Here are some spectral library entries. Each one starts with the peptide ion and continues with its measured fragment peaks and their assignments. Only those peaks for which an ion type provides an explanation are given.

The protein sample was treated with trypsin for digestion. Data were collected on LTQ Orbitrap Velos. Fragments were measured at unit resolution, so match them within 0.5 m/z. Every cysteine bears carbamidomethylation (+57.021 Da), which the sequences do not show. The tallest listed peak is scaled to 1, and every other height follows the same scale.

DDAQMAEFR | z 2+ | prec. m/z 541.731
231.0  0.10 b2
302.1  0.14 b3
322.2  0.23 y2
412.2  0.11 b4-H2O
430.2  0.23 b4
451.2  0.33 y3
522.3  1.00 y4
561.2  0.26 b5
632.3  0.22 b6
653.3  0.71 y5
654.3  0.11 y5 isotope
761.2  0.18 b7
781.4  0.26 y6
852.4  0.14 y7
Estimated confidence: firm, 99%

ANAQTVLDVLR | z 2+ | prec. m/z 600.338
288.2  0.13 y2
385.3  0.15 b4
387.3  0.30 y3
486.3  0.14 b5
502.4  0.70 y4
503.3  0.14 y4 isotope
585.4  0.30 b6
591.2  1.00 precursor-H2O^2
615.4  0.92 y5
616.3  0.47 y5 isotope
681.4  0.17 b7-NH3
714.5  0.49 y6
715.5  0.12 y6 isotope
815.5  0.64 y7
816.5  0.18 y7 isotope
912.4  0.12 b9
943.5  0.25 y8
1014.6  0.20 y9
1025.6  0.13 b10
Estimated confidence: firm, 99%

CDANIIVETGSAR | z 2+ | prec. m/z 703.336
276.0  0.04 b2
347.1  0.08 b3
390.2  0.16 y4
461.1  0.10 b4
491.2  0.19 y5
492.2  0.05 y5 isotope
546.2  0.06 a5
556.2  0.06 b5-H2O
557.2  0.29 b5-NH3
558.2  0.08 b5-NH3 isotope
574.2  0.42 b5
575.2  0.12 b5 isotope
602.3  0.05 y6-H2O
620.3  0.46 y6
621.2  0.10 y6 isotope
670.3  0.17 b6-NH3
671.3  0.08 b6-NH3 isotope
687.3  0.24 b6
688.3  0.09 b6 isotope
719.3  0.63 y7
720.3  0.18 y7 isotope
758.3  0.06 a7
769.3  0.11 b7-NH3
786.3  0.10 b7
787.3  0.04 b7 isotope
814.4  0.04 y8-H2O
832.4  1.00 y8
833.4  0.38 y8 isotope
915.3  0.06 b8
945.5  0.12 y9
946.5  0.08 y9 isotope
1016.4  0.06 b9
1059.5  0.09 y10
1060.4  0.04 y10 isotope
1130.5  0.07 y11
Estimated confidence: firm, 99%

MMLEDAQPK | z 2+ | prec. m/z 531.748
235.1  0.19 a2
244.1  0.16 y2
263.0  0.29 b2
376.2  0.14 b3
443.3  0.15 y4
466.5  0.12 y8^2
505.4  0.14 b4
558.3  0.17 y5
669.4  0.10 y6-H2O
687.4  0.39 y6
688.4  0.13 y6 isotope
800.4  1.00 y7
801.4  0.39 y7 isotope
819.3  0.14 b7
931.4  0.11 y8
Estimated confidence: firm, 99%